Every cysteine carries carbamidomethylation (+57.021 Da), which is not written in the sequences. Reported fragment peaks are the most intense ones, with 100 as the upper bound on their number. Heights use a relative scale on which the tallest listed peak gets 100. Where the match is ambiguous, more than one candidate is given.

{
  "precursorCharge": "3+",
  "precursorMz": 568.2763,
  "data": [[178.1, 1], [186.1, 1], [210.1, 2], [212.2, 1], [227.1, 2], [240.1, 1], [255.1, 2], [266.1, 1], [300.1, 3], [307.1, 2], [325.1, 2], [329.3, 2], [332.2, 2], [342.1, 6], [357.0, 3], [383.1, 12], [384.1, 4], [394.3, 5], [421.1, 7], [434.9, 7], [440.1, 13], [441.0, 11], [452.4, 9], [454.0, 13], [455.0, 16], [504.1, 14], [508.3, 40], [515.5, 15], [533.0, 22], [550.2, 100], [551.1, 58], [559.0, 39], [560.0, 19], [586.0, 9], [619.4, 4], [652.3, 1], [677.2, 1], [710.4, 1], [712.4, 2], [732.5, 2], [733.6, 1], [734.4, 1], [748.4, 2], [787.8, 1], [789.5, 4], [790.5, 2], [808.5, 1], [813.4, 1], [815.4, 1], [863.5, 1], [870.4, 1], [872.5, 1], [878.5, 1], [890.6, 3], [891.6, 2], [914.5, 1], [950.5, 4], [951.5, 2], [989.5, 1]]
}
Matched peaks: none
Proposed peptide: not identified

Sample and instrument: The material is from Saccharomyces cerevisiae. The digesting enzyme was trypsin. Run on Orbitrap Fusion. Fragments were measured at unit resolution, so match them within 0.5 m/z.